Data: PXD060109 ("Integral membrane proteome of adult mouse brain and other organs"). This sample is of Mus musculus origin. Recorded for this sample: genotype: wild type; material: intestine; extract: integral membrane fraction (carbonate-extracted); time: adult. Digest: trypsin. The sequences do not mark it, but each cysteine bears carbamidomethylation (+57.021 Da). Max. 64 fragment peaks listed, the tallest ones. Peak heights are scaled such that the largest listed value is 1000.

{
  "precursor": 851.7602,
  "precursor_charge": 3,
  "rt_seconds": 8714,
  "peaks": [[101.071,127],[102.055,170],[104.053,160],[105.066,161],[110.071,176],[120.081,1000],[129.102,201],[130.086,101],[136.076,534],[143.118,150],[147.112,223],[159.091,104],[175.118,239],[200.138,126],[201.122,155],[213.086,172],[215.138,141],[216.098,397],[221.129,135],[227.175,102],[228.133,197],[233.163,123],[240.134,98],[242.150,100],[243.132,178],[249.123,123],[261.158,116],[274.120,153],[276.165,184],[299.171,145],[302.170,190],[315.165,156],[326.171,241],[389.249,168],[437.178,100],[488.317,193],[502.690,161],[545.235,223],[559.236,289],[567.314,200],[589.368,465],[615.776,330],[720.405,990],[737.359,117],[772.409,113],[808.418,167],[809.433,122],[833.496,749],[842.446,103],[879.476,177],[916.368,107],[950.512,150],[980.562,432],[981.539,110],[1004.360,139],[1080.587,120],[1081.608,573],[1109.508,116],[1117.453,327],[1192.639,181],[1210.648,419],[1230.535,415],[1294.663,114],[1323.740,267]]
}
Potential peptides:
- SQVMNCHM(ox)LILETFLMTVLTR: 50%
- SQVM(ox)NCHMLILETFLMTVLTR: 45%
Protein: Organic solute transporter subunit alpha (Slc51a, Q8R000) | Protein's organism: Mus musculus | Neutral mass: 2552.259 Da
Fragment ions, taking the likeliest candidate:
immonium Q	101.071
immonium E	102.055
immonium M	104.053
immonium H	110.071
immonium F	120.081
y1	175.118
int. QV-CO	200.138
int. TV	201.122
int. LT	215.138
b2	216.098
int. TF-CO	221.129
int. LI	227.175
int. QV	228.133
int. FL-CO	233.163
int. LE	243.132
int. TF	249.123
int. FL	261.158
y2	276.165
b3	315.165
y3	389.249
y4	488.317
b8²⁺	502.690
b9²⁺	559.236
y5	589.368
b10²⁺	615.776
y6	720.405
y7	833.496
y8	980.562
b8	1004.360
y9	1081.608
b9	1117.453
y10-H2O	1192.639
y10	1210.648
b10	1230.535
y11	1323.740